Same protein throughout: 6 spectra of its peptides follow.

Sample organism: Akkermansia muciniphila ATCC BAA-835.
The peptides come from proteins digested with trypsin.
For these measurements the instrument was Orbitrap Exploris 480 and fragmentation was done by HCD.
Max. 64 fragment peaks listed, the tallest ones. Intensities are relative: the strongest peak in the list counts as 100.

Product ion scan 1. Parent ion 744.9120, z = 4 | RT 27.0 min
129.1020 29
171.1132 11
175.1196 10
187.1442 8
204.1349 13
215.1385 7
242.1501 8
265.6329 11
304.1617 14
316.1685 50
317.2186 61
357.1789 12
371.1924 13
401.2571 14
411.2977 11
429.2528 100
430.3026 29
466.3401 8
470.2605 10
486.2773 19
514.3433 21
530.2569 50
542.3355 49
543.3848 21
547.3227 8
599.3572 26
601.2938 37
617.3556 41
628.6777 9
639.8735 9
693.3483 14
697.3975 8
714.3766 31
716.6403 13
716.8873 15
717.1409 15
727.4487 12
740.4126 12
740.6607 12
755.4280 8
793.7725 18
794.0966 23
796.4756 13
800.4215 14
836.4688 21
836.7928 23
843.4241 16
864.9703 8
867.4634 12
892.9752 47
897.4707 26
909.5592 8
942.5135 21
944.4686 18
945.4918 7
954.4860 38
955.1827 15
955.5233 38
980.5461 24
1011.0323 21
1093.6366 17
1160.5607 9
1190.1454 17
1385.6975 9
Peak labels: 175.1196 y1 +R | 304.1617 y2 +E | 530.2569 y4 +PE | 265.6329 y4(2+) | 601.2938 y5 +A | 714.3766 y6 +L | 843.4241 y7 +E | 944.4686 y8 +T | 1160.5607 y10 +SE | 1385.6975 y12 +PK | 693.3483 y12(2+) | 800.4215 y14(2+) +IT | 892.9752 y16(2+) +GK | 942.5135 y17(2+) +V | 628.6777 y17(3+) | 1190.1454 y22(2+) | 793.7725 y22(3+) | 836.4688 y23(3+) +K | 955.1827 y27(3+) | 716.6403 y27(4+) | 171.1132 b2 +IG | 242.1501 b3 +A | 371.1924 b4 +E | 470.2605 b5 +V | 867.4634 b9 | 980.5461 b10 +I | 1093.6366 b11 +L | 547.3227 b11(2+) | 796.4756 b16(2+) | 740.4126 precursor-H2O(4+) | 740.6607 precursor-NH3(4+) | 357.1789 GAEV internal | 716.8873 y27(4+) iso1 | 717.1409 y27(4+) iso2 | 955.5233 y27(3+) iso1
Top candidate: IGAEVKPGDILVGKITPKSETELAPEER (prob. 99%)

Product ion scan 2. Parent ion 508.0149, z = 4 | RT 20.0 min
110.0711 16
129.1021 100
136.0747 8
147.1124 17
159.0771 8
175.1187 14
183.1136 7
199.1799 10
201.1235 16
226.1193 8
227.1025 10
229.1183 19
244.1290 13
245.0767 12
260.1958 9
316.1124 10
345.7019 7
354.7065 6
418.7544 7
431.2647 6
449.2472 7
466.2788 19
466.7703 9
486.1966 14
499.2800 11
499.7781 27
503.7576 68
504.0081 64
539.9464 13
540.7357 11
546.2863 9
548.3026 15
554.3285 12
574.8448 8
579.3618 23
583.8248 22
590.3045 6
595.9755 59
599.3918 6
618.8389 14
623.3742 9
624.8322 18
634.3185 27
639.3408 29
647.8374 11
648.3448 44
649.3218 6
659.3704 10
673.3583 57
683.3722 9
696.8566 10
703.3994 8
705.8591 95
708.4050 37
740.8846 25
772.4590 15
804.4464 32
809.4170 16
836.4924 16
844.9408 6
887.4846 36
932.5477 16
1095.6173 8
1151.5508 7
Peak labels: 175.1187 y1 +R | 466.2788 y3 +YK | 579.3618 y4 +I | 708.4050 y5 +E | 354.7065 y5(2+) | 836.4924 y6 +K | 418.7544 y6(2+) | 554.3285 y9(2+) +SAL | 683.3722 y11(2+) +EE | 740.8846 y12(2+) +D | 809.4170 y13(2+) +H | 539.9464 y13(3+) | 844.9408 y14(2+) +A | 595.9755 y15(3+) +P | 634.3185 y16(3+) +D | 244.1290 b2 +KD | 540.7357 b10(2+) | 449.2472 y3-NH3 | 345.7019 y5-H2O(2+) | 932.5477 y7-NH3 | 226.1193 b2-H2O | 227.1025 b2-NH3 | 503.7576 precursor-NH3(4+) | 110.0711 Imm-H | 136.0747 Imm-Y | 504.0081 precursor-NH3(4+) iso1
Top candidate: KDPAHDEESALKEIYKR (prob. 99%)
Another precursor seems to contribute: KDLLDINGK, 2+, precursor 508.29. Ions: 147.1124 y1 | 431.2647 y4 | 546.2863 y5 | 659.3704 y6 | 772.4590 y7 | 887.4846 y8

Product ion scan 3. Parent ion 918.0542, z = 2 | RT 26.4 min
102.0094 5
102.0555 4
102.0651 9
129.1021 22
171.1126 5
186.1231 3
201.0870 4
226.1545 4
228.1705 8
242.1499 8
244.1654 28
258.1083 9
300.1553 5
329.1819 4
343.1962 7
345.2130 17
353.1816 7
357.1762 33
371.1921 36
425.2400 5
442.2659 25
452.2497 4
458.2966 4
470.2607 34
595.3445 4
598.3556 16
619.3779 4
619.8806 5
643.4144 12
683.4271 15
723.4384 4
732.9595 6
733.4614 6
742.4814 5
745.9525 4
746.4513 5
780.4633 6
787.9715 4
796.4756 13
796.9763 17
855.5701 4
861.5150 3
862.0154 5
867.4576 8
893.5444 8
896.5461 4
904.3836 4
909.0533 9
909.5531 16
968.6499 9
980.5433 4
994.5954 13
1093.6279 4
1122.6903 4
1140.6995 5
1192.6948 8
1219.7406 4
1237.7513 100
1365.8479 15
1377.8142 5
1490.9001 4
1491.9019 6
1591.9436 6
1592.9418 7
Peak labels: 244.1654 y2 +PK | 345.2130 y3 +T | 458.2966 y4 +I | 643.4144 y6 +GK | 742.4814 y7 +V | 855.5701 y8 +L | 968.6499 y9 +I | 1140.6995 y11 +GD | 1237.7513 y12 +P | 619.3779 y12(2+) | 1365.8479 y13 +K | 683.4271 y13(2+) | 732.9595 y14(2+) +V | 861.5150 y17(2+) +GAE | 171.1126 b2 +IG | 242.1499 b3 +A | 371.1921 b4 +E | 470.2607 b5 +V | 598.3556 b6 +K | 867.4576 b9 +PGD | 980.5433 b10 +I | 1093.6279 b11 +L | 1192.6948 b12 +V | 1377.8142 b14 +GK | 1490.9001 b15 +I | 745.9525 b15(2+) | 1591.9436 b16 +T | 796.4756 b16(2+) | 129.1021 y1-H2O | 226.1545 y2-H2O | 1122.6903 y11-H2O | 1219.7406 y12-H2O | 353.1816 b4-H2O | 452.2497 b5-H2O | 343.1962 a4 | 442.2659 a5 | 909.0533 precursor-H2O(2+) | 186.1231 GK internal | 201.0870 AE internal | 228.1705 VK internal | 258.1083 GAE internal | 300.1553 AEV internal | 357.1762 GAEV internal | 595.3445 PGDILV internal | 102.0555 Imm-E | 619.8806 y12(2+) iso1 | 733.4614 y14(2+) iso1 | 746.4513 b15(2+) iso1 | 796.9763 b16(2+) iso1 | 862.0154 y17(2+) iso1 | 909.5531 precursor-H2O(2+) iso1 | 1491.9019 b15 iso1 | 1592.9418 b16 iso1
Top candidate: IGAEVKPGDILVGKITPK (prob. 99%)

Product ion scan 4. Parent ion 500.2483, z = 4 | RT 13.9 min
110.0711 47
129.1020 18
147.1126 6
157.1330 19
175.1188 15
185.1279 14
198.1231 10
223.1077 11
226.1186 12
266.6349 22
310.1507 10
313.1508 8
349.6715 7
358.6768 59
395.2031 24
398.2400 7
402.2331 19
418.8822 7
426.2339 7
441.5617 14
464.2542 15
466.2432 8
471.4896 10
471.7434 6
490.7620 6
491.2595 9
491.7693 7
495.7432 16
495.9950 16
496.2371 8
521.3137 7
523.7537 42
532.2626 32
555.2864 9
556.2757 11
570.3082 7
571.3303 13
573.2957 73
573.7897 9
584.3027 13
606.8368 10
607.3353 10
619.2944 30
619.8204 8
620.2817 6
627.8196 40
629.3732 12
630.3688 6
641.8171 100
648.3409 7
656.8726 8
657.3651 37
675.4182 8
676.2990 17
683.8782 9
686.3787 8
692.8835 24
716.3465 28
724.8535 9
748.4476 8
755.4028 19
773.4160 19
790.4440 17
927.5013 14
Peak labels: 175.1188 y1 +R | 395.2031 y3 +YG | 532.2626 y4 +H | 266.6349 y4(2+) | 619.2944 y5 +S | 310.1507 y5(2+) | 716.3465 y6 +P | 358.6768 y6(2+) | 441.5617 y11(3+) | 471.4896 y16(4+) | 676.2990 b6 | 466.2432 b8(2+) +VR | 523.7537 b9(2+) +D | 641.8171 b11(2+) +VH | 349.6715 y6-H2O(2+) | 724.8535 b13-H2O(2+) | 495.7432 precursor-H2O(4+) | 495.9950 precursor-NH3(4+) | 110.0711 Imm-H | 471.7434 y16(4+) iso1
Top candidate: DRAGFEVRDVHPSHYGR (prob. 99%)

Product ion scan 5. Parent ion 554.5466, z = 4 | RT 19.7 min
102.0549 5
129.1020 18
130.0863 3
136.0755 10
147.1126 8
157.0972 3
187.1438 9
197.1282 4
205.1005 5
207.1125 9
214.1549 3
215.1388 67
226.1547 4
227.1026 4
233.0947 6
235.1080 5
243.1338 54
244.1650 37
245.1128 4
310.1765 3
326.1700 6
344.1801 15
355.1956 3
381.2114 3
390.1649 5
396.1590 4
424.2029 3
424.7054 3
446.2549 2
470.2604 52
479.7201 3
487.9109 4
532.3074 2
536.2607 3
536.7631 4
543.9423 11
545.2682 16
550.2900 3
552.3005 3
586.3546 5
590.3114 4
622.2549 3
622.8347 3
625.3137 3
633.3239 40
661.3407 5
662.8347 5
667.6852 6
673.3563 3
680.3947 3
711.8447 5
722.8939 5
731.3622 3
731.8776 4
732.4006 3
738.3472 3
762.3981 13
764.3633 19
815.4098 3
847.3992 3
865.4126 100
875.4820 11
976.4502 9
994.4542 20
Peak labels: 147.1126 y1 +K | 310.1765 y2 +Y | 552.3005 y4 +EI | 680.3947 y5 +K | 662.8347 y11(2+) | 731.3622 y12(2+) +H | 487.9109 y12(3+) | 815.4098 y14(2+) +PA | 543.9423 y14(3+) | 667.6852 y17(3+) +KKD | 215.1388 b2 +TL | 586.3546 b5 +KKD | 446.2549 b8(2+) +PAH | 711.8447 b13(2+) | 129.1020 y1-H2O | 130.0863 y1-NH3 | 197.1282 b2-H2O | 187.1438 a2 | 550.2900 precursor-NH3(4+) | 102.0549 Imm-E | 136.0755 Imm-Y
Top candidate: TLKKDPAHDEESALKEIYK (prob. 99%)
Another precursor seems to contribute: LETMYPEPK, 2+, precursor 554.27. Ions: 243.1338 b2 | 244.1650 y2 | 344.1801 b3 | 470.2604 y4 | 633.3239 y5 | 764.3633 y6 | 865.4126 y7 | 994.4542 y8

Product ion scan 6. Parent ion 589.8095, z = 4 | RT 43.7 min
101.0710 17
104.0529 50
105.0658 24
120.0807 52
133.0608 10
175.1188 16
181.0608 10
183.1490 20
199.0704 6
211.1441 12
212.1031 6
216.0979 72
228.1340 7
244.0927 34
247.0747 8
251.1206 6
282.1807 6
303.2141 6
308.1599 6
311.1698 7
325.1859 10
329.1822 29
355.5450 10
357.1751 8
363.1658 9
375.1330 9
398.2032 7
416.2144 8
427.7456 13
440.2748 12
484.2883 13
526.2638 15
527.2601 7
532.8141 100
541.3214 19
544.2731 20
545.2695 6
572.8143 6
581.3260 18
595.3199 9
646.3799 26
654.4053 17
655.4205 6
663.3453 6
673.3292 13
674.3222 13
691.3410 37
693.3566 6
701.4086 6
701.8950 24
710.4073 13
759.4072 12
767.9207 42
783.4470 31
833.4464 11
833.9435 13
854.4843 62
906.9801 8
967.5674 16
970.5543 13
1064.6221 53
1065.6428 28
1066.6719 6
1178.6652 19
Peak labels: 175.1188 y1 +R | 303.2141 y2 +K | 440.2748 y3 +H | 541.3214 y4 +T | 654.4053 y5 +L | 783.4470 y6 +E | 854.4843 y7 +A | 427.7456 y7(2+) | 967.5674 y8 +L | 484.2883 y8(2+) | 1064.6221 y9 +P | 532.8141 y9(2+) | 355.5450 y9(3+) | 1178.6652 y10 +N | 646.3799 y11(2+) +I | 710.4073 y12(2+) +Q | 767.9207 y13(2+) +D | 833.4464 y14(2+) +M | 906.9801 y15(2+) +F | 216.0979 b2 +SQ | 329.1822 b3 +L | 416.2144 b4 +S | 544.2731 b5 +Q | 691.3410 b6 +F | 581.3260 y10-NH3(2+) | 701.4086 y12-H2O(2+) | 701.8950 y12-NH3(2+) | 759.4072 y13-NH3(2+) | 199.0704 b2-NH3 | 311.1698 b3-H2O | 398.2032 b4-H2O | 526.2638 b5-H2O | 673.3292 b6-H2O | 663.3453 a6 | 183.1490 PL-CO internal | 211.1441 PL internal | 212.1031 NP internal | 228.1340 IN internal | 244.0927 DQ internal | 247.0747 MD internal | 282.1807 PLA internal | 325.1859 INP internal | 357.1751 DQI internal | 363.1658 SQF internal | 375.1330 MDQ internal | 101.0710 Imm-Q | 104.0529 Imm-M | 120.0807 Imm-F | 833.9435 y14(2+) iso1
Top candidate: SQLSQFMDQINPLAELTHKR (prob. 99%)

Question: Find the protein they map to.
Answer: DNA-directed RNA polymerase subunit beta (rpoB, B2UQY2).

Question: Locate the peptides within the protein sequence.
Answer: TLKKDPAHDEESALKEIYK (282-300), KDPAHDEESALKEIYKR (285-301), SQLSQFMDQINPLAELTHKR (443-462), DRAGFEVRDVHPSHYGR (475-491), IGAEVKPGDILVGKITPK (821-838), IGAEVKPGDILVGKITPKSETELAPEER (821-848).

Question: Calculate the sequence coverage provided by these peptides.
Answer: covered=85; length=1312 residues; coverage=6%